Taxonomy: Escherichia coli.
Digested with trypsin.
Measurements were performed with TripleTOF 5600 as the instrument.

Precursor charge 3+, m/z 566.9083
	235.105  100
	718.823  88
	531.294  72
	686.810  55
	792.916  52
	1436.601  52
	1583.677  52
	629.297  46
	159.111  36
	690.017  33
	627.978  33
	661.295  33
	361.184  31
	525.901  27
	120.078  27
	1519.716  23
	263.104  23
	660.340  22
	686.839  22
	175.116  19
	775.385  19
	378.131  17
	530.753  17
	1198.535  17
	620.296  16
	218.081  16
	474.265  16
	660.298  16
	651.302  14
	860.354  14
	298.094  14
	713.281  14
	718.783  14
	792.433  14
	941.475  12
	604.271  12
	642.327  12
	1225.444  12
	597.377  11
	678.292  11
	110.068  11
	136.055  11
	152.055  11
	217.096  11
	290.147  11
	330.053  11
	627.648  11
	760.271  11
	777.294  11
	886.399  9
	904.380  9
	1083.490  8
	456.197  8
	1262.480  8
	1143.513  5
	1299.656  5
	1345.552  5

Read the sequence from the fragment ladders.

Precursor m/z 566.9083, charge 3+, neutral mass 1697.703 Da.

Reading the y ions from the C-terminus, with water plus a proton (19.018) as the start:
y1 175.116: +156.098 = R
y2 290.147: +115.031 = D
y3 361.184: +71.037 = A
y4 474.265: +113.081 = L/I
y5 531.294: +57.029 = G
y6 660.340: +129.046 = E
y(n) 1436.601: +776.261 = residues not identified by this step
y(n) 1583.677: +147.076 = F
Interval from the last y ion to the full peptide (MH+): 115.03 = a gap consistent with D

b ions: N-terminus first, starting mass one proton (1.007):
b2 263.104: +262.097 = possibly D + F, or M + M (order not shown)
b3 378.131: +115.027 = D
b(n) 1225.444: +847.313 = residues not identified by this step

Between the cleavages of b 378.131 and y 660.340, by the precursor mass: 661.25 = residues not identified by this step

Sequence with mass gaps: (115.03 Da)FD(661.25 Da)EGLADR. L is written for L/I.

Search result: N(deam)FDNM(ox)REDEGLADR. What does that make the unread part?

The gap of 115.03 is N(deam), calculated 115.027.
The gap of 661.25 is NM(ox)RED, calculated 661.249.
The whole peptide comes to 1697.695 Da, against 1697.703 measured.

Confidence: very high, 98%
Fragment matches:
ion	m/z
imm F	120.078
y1	175.116
a2	235.105
b2	263.104
y2	290.147
y3	361.184
b3	378.131
y4	474.265
y9^2	530.753
y5	531.294
y10^2	604.271
y11-CH4SO^2	629.297
y6-H2O	642.327
y6	660.340
y11^2	661.295
b6-H2O	777.294
b7-CH4SO	860.354
y8-H2O	886.399
b10	1225.444
y12	1436.601
y13	1583.677